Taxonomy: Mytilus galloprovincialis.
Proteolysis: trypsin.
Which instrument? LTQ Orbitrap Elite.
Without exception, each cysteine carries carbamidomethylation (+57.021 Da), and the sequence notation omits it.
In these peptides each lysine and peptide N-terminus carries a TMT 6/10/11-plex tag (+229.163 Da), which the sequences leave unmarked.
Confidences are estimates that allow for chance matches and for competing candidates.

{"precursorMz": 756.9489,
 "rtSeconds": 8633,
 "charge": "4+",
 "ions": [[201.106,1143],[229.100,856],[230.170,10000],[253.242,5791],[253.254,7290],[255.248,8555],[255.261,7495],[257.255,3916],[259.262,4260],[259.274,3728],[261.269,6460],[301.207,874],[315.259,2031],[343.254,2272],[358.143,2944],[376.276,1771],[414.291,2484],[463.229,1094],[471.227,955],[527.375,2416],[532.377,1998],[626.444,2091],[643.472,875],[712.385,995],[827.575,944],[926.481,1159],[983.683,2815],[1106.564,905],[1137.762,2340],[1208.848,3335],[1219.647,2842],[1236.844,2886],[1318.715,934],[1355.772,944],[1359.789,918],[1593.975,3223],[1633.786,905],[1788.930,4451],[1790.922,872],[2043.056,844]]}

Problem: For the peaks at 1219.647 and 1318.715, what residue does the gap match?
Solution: The gap amounts to 99.068; the matching residue is valine (V) at residue mass 99.068.

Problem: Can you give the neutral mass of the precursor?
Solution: With 1.00728 as the proton mass, (m/z − 1.00728) × 4 = 3023.766 Da.

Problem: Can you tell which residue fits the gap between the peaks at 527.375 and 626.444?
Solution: The separation is 99.069, consistent with valine (V) at residue mass 99.068.

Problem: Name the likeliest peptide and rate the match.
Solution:
1. IAIVKPGVPMEIVLNEESDRK (confidence 0.99)

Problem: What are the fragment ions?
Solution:
mz,ion
230.170,tag ion
315.259,a1
343.254,b1
358.143,internal PME
376.276,y1
414.291,b2
471.227,internal PMEI
527.375,b3
532.377,y2
626.444,b4
1106.564,y7
1208.848,a8
1219.647,y8
1236.844,b8
1318.715,y9
1593.975,b11
1788.930,y13

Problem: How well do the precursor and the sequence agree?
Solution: The theoretical value, m/z 756.9488, yields a relative error of +0.1 ppm.

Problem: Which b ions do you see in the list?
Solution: b1, b2, b3, b4, b8 and b11.